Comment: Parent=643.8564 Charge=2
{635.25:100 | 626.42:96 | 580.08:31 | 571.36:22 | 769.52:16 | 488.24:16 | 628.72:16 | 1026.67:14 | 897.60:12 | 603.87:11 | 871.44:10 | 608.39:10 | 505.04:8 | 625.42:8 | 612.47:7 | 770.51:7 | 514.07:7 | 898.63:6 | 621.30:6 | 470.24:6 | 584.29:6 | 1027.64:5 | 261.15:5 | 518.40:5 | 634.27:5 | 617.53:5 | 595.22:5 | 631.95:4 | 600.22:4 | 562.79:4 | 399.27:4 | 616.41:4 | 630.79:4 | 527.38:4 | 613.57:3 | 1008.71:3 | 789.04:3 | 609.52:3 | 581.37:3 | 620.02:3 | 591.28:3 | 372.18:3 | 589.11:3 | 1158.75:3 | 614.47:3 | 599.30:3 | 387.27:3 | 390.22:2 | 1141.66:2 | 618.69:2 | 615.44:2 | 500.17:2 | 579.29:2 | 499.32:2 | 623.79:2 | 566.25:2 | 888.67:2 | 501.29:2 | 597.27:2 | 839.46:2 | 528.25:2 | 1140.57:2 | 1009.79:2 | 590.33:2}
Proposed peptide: RLEQLEKENK 99%
Elemental formula: C54H95N17O19
Error: -0.6 ppm
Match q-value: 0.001
Source protein: Girdin (Ccdc88a, Q5SNZ0)
Protein positions: 809-818
Measured neutral mass: 1285.698 Da
Order taken from the database: R1-E3, L5-E6
Peak assignments:
m/z 261.15: y2
m/z 390.22: y3
m/z 399.27: b3
m/z 499.32: a4
m/z 505.04: b8-H2O++
m/z 518.40: y4
m/z 527.38: b4
m/z 612.47: a5
m/z 635.25: precursor-H2O++
m/z 769.52: b6
m/z 770.51: b6 13C
m/z 871.44: y7-NH3
m/z 888.67: y7
m/z 897.60: b7
m/z 898.63: b7 13C
m/z 1008.71: b8-H2O
m/z 1009.79: b8-H2O 13C
m/z 1026.67: b8
m/z 1027.64: b8 13C
m/z 1140.57: b9

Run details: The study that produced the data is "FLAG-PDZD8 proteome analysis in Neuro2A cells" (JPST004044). The specimen is from Mus musculus. The study identifies proteins that associate with PDZD8 in mouse neuroblastoma Neuro2A cells. FLAG-PDZD8 complexes were immunopurified from cells stably expressing FLAG-PDZD8 or a control vector, and peptides found in the control were subtracted to define PDZD8 interactors. Experimental condition: strain: Neuro2A; material: cells; extract: FLAG immunoprecipitate. Proteolytic enzyme: trypsin. Acquired on LTQ Orbitrap. The fragment scans are low resolution (about ±0.5 m/z).